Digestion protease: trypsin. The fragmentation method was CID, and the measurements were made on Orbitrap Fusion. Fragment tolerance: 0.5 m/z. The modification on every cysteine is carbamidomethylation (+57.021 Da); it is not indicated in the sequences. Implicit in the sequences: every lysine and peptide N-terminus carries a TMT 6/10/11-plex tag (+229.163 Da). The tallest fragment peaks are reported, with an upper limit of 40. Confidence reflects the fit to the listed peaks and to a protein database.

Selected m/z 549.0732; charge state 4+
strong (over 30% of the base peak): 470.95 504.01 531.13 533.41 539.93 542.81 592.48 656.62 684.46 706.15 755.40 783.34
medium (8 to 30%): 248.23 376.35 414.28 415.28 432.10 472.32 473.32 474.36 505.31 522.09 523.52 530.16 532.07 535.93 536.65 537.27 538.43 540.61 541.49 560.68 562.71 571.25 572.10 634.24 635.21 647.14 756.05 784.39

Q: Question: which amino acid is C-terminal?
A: The residue is arginine (R).

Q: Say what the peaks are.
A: y8++ 542.81, y9++ +V 592.48, y10++ +Q 656.62, y11++ +V 706.15, y11+++ 470.95, y12++ +V 755.40, y12+++ 504.01, b2 +EL 472.32, b3 +V 571.25, b4 +L 684.46, b5 +V 783.34, b5 iso1 784.39

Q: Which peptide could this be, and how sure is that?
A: ELVLVVQVHNRPEYLR (near certain)

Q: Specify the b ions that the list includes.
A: b2, b3, b4 and b5.

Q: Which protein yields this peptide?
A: Alpha-1,6-mannosyl-glycoprotein 2-beta-N-acetylglucosaminyltransferase (MGAT2, Q10469), residues 117 to 132.

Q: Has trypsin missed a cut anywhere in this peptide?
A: Count: 0.

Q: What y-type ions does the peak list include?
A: y8, y9, y10, y11 and y12.